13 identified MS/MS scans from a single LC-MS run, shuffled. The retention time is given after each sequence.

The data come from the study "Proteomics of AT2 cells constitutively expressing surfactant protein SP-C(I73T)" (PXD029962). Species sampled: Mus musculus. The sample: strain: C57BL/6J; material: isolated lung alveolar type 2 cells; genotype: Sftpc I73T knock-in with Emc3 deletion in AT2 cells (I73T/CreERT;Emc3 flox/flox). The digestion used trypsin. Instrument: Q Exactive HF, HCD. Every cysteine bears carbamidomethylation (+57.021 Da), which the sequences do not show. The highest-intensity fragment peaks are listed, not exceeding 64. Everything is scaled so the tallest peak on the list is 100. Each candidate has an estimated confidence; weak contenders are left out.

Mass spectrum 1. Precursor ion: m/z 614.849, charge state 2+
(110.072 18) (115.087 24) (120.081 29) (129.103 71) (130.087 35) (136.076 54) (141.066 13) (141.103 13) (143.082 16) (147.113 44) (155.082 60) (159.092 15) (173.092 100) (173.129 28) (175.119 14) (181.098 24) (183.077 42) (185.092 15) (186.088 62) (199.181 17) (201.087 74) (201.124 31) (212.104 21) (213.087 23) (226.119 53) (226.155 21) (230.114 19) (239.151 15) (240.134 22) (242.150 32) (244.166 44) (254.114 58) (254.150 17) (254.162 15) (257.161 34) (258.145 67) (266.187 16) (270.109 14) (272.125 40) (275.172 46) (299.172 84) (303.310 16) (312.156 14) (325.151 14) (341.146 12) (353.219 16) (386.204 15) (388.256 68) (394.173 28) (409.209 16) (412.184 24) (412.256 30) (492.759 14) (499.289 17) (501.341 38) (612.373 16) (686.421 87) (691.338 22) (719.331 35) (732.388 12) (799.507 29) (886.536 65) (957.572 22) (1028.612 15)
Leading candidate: EAAASLGQILQK [confident, 99%]
Fragment annotation:
147.113: y1
275.172: y2
388.256: y3
501.341: y4
686.421: y6
799.507: y7
886.536: y8
957.572: y9
1028.612: y10
201.087: b2
272.125: b3
129.103: y1-H2O
130.087: y1-NH3
257.161: y2-H2O
258.145: y2-NH3
612.373: y5-NH3
183.077: b2-H2O
254.114: b3-H2O
325.151: b4-H2O
412.184: b5-H2O
173.092: a2
115.087: internal-AA-CO
143.082: internal-AA
173.129: internal-SL-CO
186.088: internal-GQ
201.124: internal-SL
212.104: internal-AAS-H2O
230.114: internal-AAS
242.150: internal-QI
299.172: internal-LGQ
386.204: internal-SLGQ
412.256: internal-LGQI
Elution time: 75.4 minutes

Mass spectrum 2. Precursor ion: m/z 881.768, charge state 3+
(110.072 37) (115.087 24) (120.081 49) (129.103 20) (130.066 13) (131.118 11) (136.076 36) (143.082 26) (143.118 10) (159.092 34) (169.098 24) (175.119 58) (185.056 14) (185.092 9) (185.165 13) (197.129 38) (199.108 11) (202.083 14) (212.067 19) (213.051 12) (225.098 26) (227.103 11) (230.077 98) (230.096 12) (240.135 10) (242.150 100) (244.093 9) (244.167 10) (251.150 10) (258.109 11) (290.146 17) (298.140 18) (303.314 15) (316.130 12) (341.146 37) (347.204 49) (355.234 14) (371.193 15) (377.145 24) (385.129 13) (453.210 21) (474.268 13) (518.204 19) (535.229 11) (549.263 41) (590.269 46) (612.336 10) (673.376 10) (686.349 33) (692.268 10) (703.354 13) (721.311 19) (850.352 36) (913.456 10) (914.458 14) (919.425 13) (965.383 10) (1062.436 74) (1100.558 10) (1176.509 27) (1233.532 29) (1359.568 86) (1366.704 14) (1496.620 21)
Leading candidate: AAVLQELATHLHPAEPDEGDSDATR [probable, 90%]
Fragment annotation:
175.119: y1
347.204: y3
549.263: y5
721.311: y7
850.352: y8
965.383: y9
1062.436: y10
1359.568: y13
1496.620: y14
143.082: b2
242.150: b3
355.234: b4
612.336: b6
115.087: a2
298.140: internal-PAE
371.193: internal-LQE
110.072: immonium H
Elution time: 100.7 minutes

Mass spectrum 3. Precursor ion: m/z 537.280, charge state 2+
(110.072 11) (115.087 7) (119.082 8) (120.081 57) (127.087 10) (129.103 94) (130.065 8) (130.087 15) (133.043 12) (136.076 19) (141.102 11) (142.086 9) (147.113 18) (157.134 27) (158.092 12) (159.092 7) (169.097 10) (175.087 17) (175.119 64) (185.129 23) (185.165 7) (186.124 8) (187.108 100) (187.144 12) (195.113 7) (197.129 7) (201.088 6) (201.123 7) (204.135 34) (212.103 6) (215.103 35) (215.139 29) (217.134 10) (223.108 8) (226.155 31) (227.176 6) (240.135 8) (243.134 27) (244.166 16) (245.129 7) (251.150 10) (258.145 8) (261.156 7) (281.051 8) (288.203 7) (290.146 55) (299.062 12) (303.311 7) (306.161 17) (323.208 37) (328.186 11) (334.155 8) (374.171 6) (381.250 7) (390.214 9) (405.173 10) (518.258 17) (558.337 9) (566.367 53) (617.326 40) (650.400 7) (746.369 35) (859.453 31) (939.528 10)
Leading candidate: DVLEVLDDR [confident, 99%]
Fragment annotation:
175.119: y1
290.146: y2
405.173: y3
518.258: y4
617.326: y5
746.369: y6
859.453: y7
215.103: b2
328.186: b3
158.092: y1-NH3
187.108: a2
Elution time: 93.9 minutes

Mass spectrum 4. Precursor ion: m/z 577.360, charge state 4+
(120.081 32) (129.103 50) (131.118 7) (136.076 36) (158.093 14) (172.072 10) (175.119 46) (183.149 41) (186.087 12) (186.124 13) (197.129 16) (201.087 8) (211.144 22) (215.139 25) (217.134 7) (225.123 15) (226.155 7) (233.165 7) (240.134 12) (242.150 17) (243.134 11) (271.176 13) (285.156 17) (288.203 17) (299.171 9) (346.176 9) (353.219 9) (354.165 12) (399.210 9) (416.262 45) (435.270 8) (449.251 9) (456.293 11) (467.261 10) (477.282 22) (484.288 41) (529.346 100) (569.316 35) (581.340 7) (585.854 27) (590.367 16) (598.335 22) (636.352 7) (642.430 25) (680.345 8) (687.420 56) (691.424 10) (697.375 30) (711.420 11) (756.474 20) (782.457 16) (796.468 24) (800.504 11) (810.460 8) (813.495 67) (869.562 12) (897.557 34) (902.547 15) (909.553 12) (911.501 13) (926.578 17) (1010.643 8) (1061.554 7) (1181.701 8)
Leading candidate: GKGQLPPGPKPLPILGNLLQLR [confident, 99%]
Fragment annotation:
175.119: y1
288.203: y2
416.262: y3
529.346: y4
642.430: y5
756.474: y6
813.495: y7
926.578: y8
186.124: b2
484.288: b5
581.340: b6
585.854: b12++
158.093: y1-NH3
271.176: y2-NH3
796.468: y7-NH3
909.553: y8-NH3
467.261: b5-NH3
456.293: a5
285.156: internal-LGN
299.171: internal-GQL
477.282: internal-PPGPK
590.367: internal-PGPKPL
Elution time: 106.9 minutes

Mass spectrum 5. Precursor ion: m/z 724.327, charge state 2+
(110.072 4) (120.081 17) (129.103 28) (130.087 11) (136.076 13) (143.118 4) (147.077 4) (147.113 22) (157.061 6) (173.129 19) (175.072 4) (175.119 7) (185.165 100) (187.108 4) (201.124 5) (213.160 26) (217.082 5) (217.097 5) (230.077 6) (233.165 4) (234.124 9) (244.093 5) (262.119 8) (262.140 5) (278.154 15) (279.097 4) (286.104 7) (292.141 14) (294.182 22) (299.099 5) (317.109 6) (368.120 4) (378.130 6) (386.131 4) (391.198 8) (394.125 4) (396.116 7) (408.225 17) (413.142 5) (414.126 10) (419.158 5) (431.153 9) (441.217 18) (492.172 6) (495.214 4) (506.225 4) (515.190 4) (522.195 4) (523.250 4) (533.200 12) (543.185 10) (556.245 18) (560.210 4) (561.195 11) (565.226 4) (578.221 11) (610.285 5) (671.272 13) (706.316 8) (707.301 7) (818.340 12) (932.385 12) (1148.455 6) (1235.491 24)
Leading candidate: LVSSENFDDYMK [confident, 99%]
Fragment annotation:
147.113: y1
278.154: y2
441.217: y3
556.245: y4
671.272: y5
818.340: y6
932.385: y7
1148.455: y9
1235.491: y10
213.160: b2
129.103: y1-H2O
130.087: y1-NH3
185.165: a2
147.077: internal-SS-CO
157.061: internal-SS-H2O
175.072: internal-SS
187.108: internal-VS
217.082: internal-SE
234.124: internal-NF-CO
244.093: internal-EN
262.119: internal-NF
279.097: internal-DY
378.130: internal-FDD
394.125: internal-DDY
492.172: internal-NFDD
120.081: immonium F
136.076: immonium Y
Elution time: 72.6 minutes

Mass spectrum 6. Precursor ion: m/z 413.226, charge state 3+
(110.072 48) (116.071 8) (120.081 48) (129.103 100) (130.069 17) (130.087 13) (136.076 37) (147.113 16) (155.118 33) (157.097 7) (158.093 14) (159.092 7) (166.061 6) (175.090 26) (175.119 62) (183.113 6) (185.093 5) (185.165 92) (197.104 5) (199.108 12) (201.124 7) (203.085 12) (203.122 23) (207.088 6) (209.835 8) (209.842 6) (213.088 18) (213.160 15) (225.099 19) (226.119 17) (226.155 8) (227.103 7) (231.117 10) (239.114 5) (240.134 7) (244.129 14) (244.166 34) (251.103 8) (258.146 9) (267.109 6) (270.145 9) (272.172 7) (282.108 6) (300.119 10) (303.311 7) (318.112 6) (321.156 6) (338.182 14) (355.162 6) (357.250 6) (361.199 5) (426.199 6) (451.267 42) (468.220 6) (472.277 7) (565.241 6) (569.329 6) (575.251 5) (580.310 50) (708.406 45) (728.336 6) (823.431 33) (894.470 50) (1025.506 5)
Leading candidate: LVMADKELYR [confident, 99%]
Fragment annotation:
175.119: y1
338.182: y2
451.267: y3
580.310: y4
708.406: y5
823.431: y6
894.470: y7
1025.506: y8
213.160: b2
158.093: y1-NH3
321.156: y2-NH3
185.165: a2
175.090: internal-MA-CO
203.085: internal-MA
203.122: internal-VM-CO
231.117: internal-VM
240.134: internal-KE-H2O
244.129: internal-DK
258.146: internal-KE
318.112: internal-MAD
136.076: immonium Y
Elution time: 47.9 minutes

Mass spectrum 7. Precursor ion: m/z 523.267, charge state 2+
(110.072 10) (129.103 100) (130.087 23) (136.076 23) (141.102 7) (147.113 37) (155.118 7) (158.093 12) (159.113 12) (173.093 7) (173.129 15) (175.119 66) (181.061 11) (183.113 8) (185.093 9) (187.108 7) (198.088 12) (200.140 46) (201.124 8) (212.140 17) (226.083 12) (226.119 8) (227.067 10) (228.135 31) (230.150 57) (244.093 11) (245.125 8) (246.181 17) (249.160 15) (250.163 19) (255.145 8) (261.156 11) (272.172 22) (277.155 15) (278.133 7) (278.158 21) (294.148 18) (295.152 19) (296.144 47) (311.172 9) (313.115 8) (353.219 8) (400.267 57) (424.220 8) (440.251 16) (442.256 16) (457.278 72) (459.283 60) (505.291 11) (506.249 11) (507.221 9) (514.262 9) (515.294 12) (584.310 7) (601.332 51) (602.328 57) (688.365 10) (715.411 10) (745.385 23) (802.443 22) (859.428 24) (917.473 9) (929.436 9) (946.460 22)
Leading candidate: VSNGSPSLER [confident, 99%]
Fragment annotation:
175.119: y1
601.332: y5
688.365: y6
745.385: y7
859.428: y8
946.460: y9
187.108: b2
158.093: y1-NH3
584.310: y5-NH3
929.436: y9-NH3
159.113: a2
514.262: p-H2O++
Elution time: 14.7 minutes

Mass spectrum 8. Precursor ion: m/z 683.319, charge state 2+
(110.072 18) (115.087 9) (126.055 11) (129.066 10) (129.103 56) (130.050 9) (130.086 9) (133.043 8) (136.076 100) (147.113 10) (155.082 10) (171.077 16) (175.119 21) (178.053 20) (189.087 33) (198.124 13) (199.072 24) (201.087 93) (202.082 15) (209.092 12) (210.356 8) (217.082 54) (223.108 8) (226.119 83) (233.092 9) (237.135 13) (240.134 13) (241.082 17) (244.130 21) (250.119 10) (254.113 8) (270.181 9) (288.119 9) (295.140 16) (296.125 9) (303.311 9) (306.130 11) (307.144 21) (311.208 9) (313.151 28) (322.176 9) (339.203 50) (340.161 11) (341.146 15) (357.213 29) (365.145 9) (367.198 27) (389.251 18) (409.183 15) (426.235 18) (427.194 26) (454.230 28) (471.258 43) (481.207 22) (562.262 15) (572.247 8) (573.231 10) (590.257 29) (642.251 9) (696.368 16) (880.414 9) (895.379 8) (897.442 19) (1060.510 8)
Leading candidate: DKLNPQSNYSEA [confident, 99%]
Fragment annotation:
306.130: y3
895.379: y8
244.130: b2
357.213: b3
471.258: b4
696.368: b6
897.442: b8
1060.510: b9
201.087: y2-H2O
288.119: y3-H2O
226.119: b2-H2O
339.203: b3-H2O
454.230: b4-NH3
880.414: b8-NH3
189.087: internal-SE-CO
199.072: internal-SE-H2O
202.082: internal-SN
217.082: internal-SE
295.140: internal-PQS-H2O
313.151: internal-PQS
340.161: internal-NPQ
365.145: internal-SNY
427.194: internal-NPQS
590.257: internal-PQSNY
136.076: immonium Y
Elution time: 23.3 minutes

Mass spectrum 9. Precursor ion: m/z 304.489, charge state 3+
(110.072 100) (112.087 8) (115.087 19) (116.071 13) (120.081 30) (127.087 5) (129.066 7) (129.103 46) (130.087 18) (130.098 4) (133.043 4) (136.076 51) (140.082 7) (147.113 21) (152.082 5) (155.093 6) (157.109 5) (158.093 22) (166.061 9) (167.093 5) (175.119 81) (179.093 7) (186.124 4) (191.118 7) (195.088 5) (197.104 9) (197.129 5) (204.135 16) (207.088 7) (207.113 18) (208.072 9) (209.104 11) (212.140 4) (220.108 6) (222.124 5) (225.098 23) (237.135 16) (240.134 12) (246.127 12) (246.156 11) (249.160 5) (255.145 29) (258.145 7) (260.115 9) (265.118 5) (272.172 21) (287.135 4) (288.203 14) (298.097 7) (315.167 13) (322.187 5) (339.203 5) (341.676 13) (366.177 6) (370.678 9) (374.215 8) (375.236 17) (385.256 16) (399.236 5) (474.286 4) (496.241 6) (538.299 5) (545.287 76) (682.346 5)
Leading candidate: AASHCLPR [confident, 99%]
Fragment annotation:
175.119: y1
272.172: y2
385.256: y3
545.287: y4
682.346: y5
341.676: y5++
157.109: y1-H2O
158.093: y1-NH3
255.145: y2-NH3
115.087: a2
197.104: internal-SH-CO
207.088: internal-SH-H2O
225.098: internal-SH
298.097: internal-HC
110.072: immonium H
112.087: immonium R-NH3
133.043: immonium C(cam)
Elution time: 10.0 minutes

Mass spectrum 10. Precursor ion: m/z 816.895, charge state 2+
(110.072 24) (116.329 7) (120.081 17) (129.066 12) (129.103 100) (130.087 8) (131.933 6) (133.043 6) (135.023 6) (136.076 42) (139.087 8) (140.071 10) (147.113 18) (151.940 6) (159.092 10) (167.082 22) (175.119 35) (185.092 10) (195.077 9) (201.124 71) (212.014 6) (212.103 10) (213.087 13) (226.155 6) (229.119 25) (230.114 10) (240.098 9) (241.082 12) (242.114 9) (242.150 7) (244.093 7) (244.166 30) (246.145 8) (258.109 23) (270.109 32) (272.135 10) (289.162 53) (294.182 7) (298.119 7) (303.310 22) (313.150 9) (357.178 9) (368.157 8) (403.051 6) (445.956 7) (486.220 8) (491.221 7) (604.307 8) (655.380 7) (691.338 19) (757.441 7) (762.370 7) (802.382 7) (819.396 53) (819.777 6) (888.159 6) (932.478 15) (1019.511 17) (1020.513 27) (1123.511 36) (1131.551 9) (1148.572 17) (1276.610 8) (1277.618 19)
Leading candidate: DLQEQSLGASLSDNR [confident, 99%]
Fragment annotation:
175.119: y1
289.162: y2
491.221: y4
604.307: y5
691.338: y6
762.370: y7
819.396: y8
932.478: y9
1019.511: y10
1276.610: y12
229.119: b2
357.178: b3
486.220: b4
272.135: y2-NH3
201.124: a2
242.150: internal-LGA
Elution time: 59.4 minutes

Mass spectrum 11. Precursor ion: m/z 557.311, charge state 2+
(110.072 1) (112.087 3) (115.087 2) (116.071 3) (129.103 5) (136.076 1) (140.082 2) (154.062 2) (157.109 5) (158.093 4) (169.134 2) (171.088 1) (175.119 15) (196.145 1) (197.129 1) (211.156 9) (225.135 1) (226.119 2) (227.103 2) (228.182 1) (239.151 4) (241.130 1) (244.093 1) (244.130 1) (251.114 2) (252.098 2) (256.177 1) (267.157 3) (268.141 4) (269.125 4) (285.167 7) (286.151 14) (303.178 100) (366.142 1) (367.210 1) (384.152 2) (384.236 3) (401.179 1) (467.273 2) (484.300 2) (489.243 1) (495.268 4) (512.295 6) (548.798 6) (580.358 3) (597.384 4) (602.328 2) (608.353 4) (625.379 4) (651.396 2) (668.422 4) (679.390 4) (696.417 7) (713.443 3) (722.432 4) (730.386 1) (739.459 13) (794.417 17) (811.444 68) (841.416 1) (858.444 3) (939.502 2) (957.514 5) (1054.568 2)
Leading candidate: RVQQLADQR [confident, 99%]
Fragment annotation:
175.119: y1
303.178: y2
489.243: y4
602.328: y5
730.386: y6
858.444: y7
957.514: y8
256.177: b2
384.236: b3
512.295: b4
625.379: b5
696.417: b6
811.444: b7
939.502: b8
157.109: y1-H2O
158.093: y1-NH3
285.167: y2-H2O
286.151: y2-NH3
401.179: y3-NH3
841.416: y7-NH3
239.151: b2-NH3
367.210: b3-NH3
495.268: b4-NH3
608.353: b5-NH3
679.390: b6-NH3
794.417: b7-NH3
228.182: a2
484.300: a4
597.384: a5
668.422: a6
548.798: p-NH3++
244.093: internal-DQ
112.087: immonium R-NH3
Elution time: 10.8 minutes

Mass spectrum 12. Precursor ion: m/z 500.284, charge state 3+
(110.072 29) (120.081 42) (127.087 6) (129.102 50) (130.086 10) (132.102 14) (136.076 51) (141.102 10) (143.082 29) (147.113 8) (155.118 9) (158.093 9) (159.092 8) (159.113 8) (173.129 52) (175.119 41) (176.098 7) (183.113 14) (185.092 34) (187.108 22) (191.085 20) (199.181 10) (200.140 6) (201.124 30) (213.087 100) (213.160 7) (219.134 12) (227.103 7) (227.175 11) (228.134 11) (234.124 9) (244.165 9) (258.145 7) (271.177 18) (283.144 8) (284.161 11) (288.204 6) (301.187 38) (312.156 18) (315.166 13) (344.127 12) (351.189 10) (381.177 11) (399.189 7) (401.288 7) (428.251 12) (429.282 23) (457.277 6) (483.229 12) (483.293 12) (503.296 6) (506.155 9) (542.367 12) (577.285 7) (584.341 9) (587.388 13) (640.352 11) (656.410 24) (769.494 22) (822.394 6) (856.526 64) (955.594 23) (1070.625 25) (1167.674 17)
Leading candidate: ISMPDVSLNLKGPK [confident, 99%]
Fragment annotation:
147.113: y1
244.165: y2
301.187: y3
429.282: y4
542.367: y5
656.410: y6
769.494: y7
856.526: y8
955.594: y9
1070.625: y10
1167.674: y11
584.341: y11++
201.124: b2
129.102: y1-H2O
130.086: y1-NH3
284.161: y3-NH3
183.113: b2-H2O
173.129: a2
312.156: internal-PDV
315.166: internal-SLN
344.127: internal-MPD
399.189: internal-PDVS
428.251: internal-SLNL
Elution time: 93.5 minutes

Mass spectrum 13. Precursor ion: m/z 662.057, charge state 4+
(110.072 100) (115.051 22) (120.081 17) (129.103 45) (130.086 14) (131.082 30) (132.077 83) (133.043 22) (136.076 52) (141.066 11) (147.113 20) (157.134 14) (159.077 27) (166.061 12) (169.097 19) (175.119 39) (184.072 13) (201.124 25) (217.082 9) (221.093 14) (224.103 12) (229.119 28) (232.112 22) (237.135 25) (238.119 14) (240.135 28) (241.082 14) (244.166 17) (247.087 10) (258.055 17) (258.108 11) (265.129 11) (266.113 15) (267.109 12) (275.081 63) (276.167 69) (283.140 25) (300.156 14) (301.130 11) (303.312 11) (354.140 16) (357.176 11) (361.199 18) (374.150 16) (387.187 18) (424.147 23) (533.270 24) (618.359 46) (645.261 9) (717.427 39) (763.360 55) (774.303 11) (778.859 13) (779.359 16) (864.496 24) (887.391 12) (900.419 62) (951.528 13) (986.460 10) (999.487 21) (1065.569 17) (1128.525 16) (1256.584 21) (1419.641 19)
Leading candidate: NCVSALDLSEHYQEVHTEQETR [confident, 99%]
Fragment annotation:
175.119: y1
276.167: y2
533.270: y4
763.360: y6
900.419: y7
999.487: y8
1128.525: y9
1256.584: y10
1419.641: y11
778.859: y12++
275.081: b2
374.150: b3
258.055: b2-NH3
247.087: a2
300.156: internal-ALD
354.140: internal-SEH
357.176: internal-QEV
387.187: internal-SALD
110.072: immonium H
133.043: immonium C(cam)
136.076: immonium Y
779.359: y12++ isotope
Elution time: 61.7 minutes